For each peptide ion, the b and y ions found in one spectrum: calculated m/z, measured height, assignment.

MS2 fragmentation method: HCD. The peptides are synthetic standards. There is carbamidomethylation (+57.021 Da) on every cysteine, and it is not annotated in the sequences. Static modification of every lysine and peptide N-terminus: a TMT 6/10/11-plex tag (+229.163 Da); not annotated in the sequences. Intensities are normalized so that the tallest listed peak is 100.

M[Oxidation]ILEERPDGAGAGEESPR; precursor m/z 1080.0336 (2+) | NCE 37
m=175.119 i=12 = y1
m=272.172 i=11 = y2
m=359.204 i=25 = y3
m=377.206 i=2 = b1
m=488.246 i=16 = y4
m=490.290 i=1 = b2
m=571.757 i=1 = y12 2+
m=617.289 i=1 = y5
m=649.808 i=8 = y13 2+
m=674.310 i=3 = y6
m=714.329 i=17 = y14 2+
m=732.416 i=1 = b4
m=745.348 i=2 = y7
m=802.369 i=5 = y8
m=835.392 i=2 = y16 2+
m=861.459 i=1 = b5
m=873.406 i=3 = y9
m=891.935 i=6 = y17 2+
m=930.428 i=100 = y10
m=992.978 i=1 = b17 2+
m=1045.454 i=3 = y11
m=1142.507 i=22 = y12
m=1229.640 i=5 = b8
m=1298.608 i=2 = y13
m=1427.651 i=2 = y14

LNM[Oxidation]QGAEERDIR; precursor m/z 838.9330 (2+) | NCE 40
m=175.119 i=28 = y1
m=288.203 i=100 = y2
m=343.254 i=17 = b1
m=403.230 i=9 = y3
m=457.297 i=16 = b2
m=559.331 i=5 = y4
m=688.374 i=4 = y5
m=695.335 i=1 = b10 2+
m=789.413 i=4 = b5
m=945.475 i=3 = y8
m=1073.533 i=3 = y9

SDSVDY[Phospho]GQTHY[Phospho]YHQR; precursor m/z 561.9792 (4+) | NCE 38
m=175.119 i=14 = y1
m=220.622 i=1 = y3 2+
m=303.178 i=11 = y2
m=317.202 i=3 = b1
m=423.668 i=2 = y5 2+
m=432.229 i=48 = b2
m=440.236 i=12 = y3
m=492.198 i=13 = y6 2+
m=504.853 i=2 = y10 3+
m=519.261 i=100 = b3
m=542.722 i=13 = y7 2+
m=603.300 i=13 = y4
m=618.330 i=14 = b4
m=635.262 i=16 = y9 2+
m=733.357 i=15 = b5
m=756.776 i=17 = y10 2+
m=814.290 i=17 = y11 2+
m=846.329 i=16 = y5
m=983.388 i=10 = y6
m=1084.436 i=6 = y7

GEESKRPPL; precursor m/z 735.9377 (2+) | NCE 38
m=229.155 i=10 = y2
m=287.192 i=6 = b1
m=326.207 i=36 = y3
m=416.234 i=13 = b2
m=463.803 i=17 = y6 2+
m=482.309 i=7 = y4
m=495.287 i=4 = b5 2+
m=528.324 i=19 = y7 2+
m=545.277 i=12 = b3
m=573.338 i=100 = b6 2+
m=621.864 i=5 = b7 2+
m=670.390 i=9 = b8 2+
m=926.598 i=15 = y6
m=989.567 i=6 = b5
m=1055.641 i=11 = y7
m=1145.668 i=5 = b6
m=1242.721 i=6 = b7

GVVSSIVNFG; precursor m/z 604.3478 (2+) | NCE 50
m=223.108 i=15 = y2
m=287.192 i=33 = b1
m=337.151 i=1 = y3
m=386.260 i=100 = b2
m=485.328 i=56 = b3
m=572.361 i=73 = b4
m=659.393 i=81 = b5
m=772.477 i=12 = b6
m=871.545 i=2 = b7

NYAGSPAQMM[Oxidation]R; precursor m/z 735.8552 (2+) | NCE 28
m=175.119 i=33 = y1
m=344.213 i=100 = b1
m=507.276 i=67 = b2
m=578.314 i=67 = b3
m=722.367 i=100 = b5

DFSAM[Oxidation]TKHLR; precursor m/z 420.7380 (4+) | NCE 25
m=175.119 i=11 = y1
m=213.135 i=11 = y3 2+
m=261.511 i=2 = y4 3+
m=288.203 i=9 = y2
m=295.194 i=6 = y5 3+
m=344.206 i=17 = y6 3+
m=345.197 i=25 = b1
m=367.885 i=17 = y7 3+
m=391.764 i=32 = y4 2+
m=396.896 i=6 = y8 3+
m=425.262 i=32 = y3
m=442.287 i=100 = y5 2+
m=445.918 i=2 = y9 3+
m=464.916 i=6 = b8 3+
m=492.266 i=57 = b2
m=502.611 i=4 = b9 3+
m=515.805 i=92 = y6 2+
m=551.324 i=45 = y7 2+
m=579.298 i=60 = b3
m=594.840 i=8 = y8 2+
m=628.341 i=6 = b7 2+
m=650.335 i=53 = b4
m=668.374 i=2 = y9 2+
m=797.370 i=4 = b5

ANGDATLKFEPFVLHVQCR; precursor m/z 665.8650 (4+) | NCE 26
m=350.171 i=50 = y5 2+
m=562.277 i=50 = y4
m=615.366 i=50 = b8 2+
m=699.336 i=100 = y5
m=753.422 i=100 = b10 2+

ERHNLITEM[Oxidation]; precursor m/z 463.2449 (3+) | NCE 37
m=166.053 i=65 = y1
m=258.161 i=5 = b2 2+
m=326.690 i=5 = b3 2+
m=359.213 i=6 = b1
m=383.712 i=68 = b4 2+
m=440.254 i=100 = b5 2+
m=496.796 i=50 = b6 2+
m=515.314 i=8 = b2
m=547.319 i=20 = b7 2+
m=611.841 i=12 = b8 2+
m=652.373 i=3 = b3
m=766.416 i=8 = b4
m=879.500 i=10 = b5

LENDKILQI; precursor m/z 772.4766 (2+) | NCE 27
m=260.160 i=4 = y2
m=343.254 i=10 = b1
m=373.245 i=2 = y3
m=472.297 i=9 = b2
m=529.816 i=7 = b5 2+
m=586.358 i=34 = b6 2+
m=642.900 i=63 = b7 2+
m=701.367 i=32 = b4
m=706.929 i=100 = b8 2+
m=843.586 i=26 = y5
m=958.613 i=1 = y6
m=1072.656 i=4 = y7
m=1171.709 i=2 = b6
m=1201.699 i=5 = y8
m=1284.793 i=2 = b7